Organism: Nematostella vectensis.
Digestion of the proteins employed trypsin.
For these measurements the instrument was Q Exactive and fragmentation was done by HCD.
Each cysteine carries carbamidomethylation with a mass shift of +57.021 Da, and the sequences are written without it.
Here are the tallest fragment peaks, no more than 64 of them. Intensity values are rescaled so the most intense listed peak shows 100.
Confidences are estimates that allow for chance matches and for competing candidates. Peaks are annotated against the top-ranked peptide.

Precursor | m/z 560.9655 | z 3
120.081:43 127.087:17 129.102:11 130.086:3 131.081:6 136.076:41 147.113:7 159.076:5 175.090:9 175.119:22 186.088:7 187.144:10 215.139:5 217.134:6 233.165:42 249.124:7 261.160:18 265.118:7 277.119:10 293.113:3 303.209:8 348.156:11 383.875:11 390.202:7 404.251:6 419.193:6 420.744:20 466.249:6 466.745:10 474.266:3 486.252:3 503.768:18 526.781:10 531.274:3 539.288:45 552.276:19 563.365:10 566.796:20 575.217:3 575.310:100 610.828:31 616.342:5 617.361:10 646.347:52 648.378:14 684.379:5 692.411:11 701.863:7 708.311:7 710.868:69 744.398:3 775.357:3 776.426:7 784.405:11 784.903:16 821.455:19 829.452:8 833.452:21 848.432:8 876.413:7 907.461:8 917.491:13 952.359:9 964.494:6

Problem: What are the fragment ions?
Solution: 120.081 [imm(F)] | 175.119 [y1] | 233.165 [a2] | 249.124 [int FE-28] | 261.160 [b2] | 277.119 [int FE] | 348.156 [int FEA] | 390.202 [b3] | 419.193 [int FEAA] | 420.744 [y8(2+)] | 526.781 [y10(2+)] | 566.796 [y11-17(2+)] | 575.310 [y11(2+)] | 610.828 [y12(2+)] | 646.347 [y13(2+)] | 684.379 [y7] | 701.863 [y14-18(2+)] | 710.868 [y14(2+)] | 784.405 [y15(2+)] | 784.903 [y15(2+)+i]

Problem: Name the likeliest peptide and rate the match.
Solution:
1. IFEAAPPDRPNGAIGR - almost certain, 99%

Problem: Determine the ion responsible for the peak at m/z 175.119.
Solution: You are looking at y1 at m/z 175.119, which corresponds to the last residue (R), charge 1+.